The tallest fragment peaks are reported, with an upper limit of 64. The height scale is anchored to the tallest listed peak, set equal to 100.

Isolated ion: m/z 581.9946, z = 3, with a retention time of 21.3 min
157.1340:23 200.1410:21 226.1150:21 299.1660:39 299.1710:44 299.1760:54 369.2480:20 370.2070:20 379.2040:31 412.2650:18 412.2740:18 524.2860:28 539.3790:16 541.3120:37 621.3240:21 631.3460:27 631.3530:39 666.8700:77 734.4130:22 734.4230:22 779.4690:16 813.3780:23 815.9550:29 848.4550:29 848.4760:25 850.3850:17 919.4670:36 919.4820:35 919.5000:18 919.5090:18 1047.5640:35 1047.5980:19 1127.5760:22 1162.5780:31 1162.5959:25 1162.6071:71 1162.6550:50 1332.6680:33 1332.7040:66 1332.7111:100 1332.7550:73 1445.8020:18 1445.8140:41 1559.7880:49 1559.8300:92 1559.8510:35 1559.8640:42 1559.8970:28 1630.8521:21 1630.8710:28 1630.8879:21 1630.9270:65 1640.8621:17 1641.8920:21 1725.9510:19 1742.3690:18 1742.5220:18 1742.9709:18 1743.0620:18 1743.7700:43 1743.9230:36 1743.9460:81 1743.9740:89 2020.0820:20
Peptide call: LANIAVDKANLEIMTK 0.99
Molecular formula: C76H134N20O24S; Intensity explained: 31%; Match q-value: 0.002; From protein: HLA class II histocompatibility antigen, DR alpha chain (HLA-DRA, P01903); Residues: 85-100; Taxon: Homo sapiens; Precursor neutral mass: 1742.962 Da; Order taken from the database: E12-I13, M14-K16
Peak annotations: 379.20 (y3 +MTK) | 621.32 (y5 +EI) | 734.41 (y6 +L) | 848.46 (y7 +N) | 919.50 (y8 +A) | 1047.60 (y9 +K) | 1162.61 (y10 +D) | 631.35 (y11^2+ +V) | 1332.71 (y12 +A) | 666.87 (y12^2+) | 1445.80 (y13 +I) | 1559.85 (y14 +N) | 1630.89 (y15 +A) | 815.96 (y15^2+) | 299.17 (b3 +LAN) | 157.13 (a2) | 1743.97 (parent) | 370.21 (int ANIA)

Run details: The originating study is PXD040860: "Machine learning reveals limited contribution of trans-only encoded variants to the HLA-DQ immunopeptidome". Sample: Homo sapiens. Experimental condition: run type: fraction series; strain: IHW09023; material: HLA-homozygous B lymphoblastoid cells; medium: RPMI with 15% fetal bovine serum and sodium pyruvate; extract: HLA-DQ-bound peptides (SPVL3 antibody affinity eluate); fraction: RP-HPLC fraction 21. Peptides analyzed as is, no protease digest. Instrument of acquisition: TripleTOF 5600.